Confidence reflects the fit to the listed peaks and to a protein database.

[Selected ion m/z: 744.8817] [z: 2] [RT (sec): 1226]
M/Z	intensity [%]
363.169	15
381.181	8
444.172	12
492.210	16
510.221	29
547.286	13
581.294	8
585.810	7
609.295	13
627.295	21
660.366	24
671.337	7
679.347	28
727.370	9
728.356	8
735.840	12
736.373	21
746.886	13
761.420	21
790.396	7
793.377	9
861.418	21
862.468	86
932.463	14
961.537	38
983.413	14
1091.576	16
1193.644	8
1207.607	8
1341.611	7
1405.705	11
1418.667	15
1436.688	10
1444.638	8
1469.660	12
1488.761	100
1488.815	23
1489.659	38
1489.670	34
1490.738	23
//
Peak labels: 547.29 (y5) | 660.37 (y6 +L) | 761.42 (y7 +T) | 862.47 (y8 +T) | 961.54 (y9 +V) | 728.36 (b7) | 381.18 (b4-H2O) | 510.22 (b5-H2O) | 609.30 (b6-H2O) | 736.37 (precursor-NH3++) | 1488.76 (precursor)
Top candidate: EPATEVTTLDSGLR
Reliability: 90%
Modified residues: none | Observed mass: 1487.749 Da | Peptide ends: one end was not made by the enzyme | Residues whose order the peaks leave open: E1-E5, D10-R14

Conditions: Proteins were subjected to digestion with trypsin. Run on timsTOF Pro.